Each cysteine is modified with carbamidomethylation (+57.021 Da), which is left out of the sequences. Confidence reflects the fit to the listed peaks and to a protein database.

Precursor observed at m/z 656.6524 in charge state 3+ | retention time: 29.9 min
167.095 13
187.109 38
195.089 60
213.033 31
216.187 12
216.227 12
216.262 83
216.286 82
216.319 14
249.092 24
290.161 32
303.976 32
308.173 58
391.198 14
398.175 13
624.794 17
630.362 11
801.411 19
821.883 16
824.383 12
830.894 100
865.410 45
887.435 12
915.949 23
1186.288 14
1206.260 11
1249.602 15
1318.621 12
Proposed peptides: {"HGIPVTDENDNRLGESSK": "probable, 90%"}
Modified residues: none
Molecular formula: C80H130N26O32
Monoisotopic mass: 1966.9344 Da
Intensity explained: 42%
Cleavages seen: 5 of 17
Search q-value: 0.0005
From protein: Sidoreflexin (sfxn1, Q6DC00)
Protein positions: 203-220
Taxon: Danio rerio
Observed mass: 1966.935 Da
Order not shown by the fragments: P4-D7, E8-E15, S16-K18
Assignments: [(830.894, "y15++"), (195.089, "b2"), (308.173, "b3"), (290.161, "b3-H2O"), (915.949, "y17++"), (624.794, "y11++"), (821.883, "y15-H2O++"), (167.095, "a2"), (887.435, "y16++"), (824.383, "b15++")]

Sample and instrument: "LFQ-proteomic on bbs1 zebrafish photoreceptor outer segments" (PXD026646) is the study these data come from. Taxonomy: Danio rerio. The sample: material: photoreceptor outer segments (retina); genotype: bbs1 knockout; time: adult, 5 months; extract: sucrose gradient enriched outer segments. The protease used was trypsin. Acquisition: HCD on Q Exactive HF.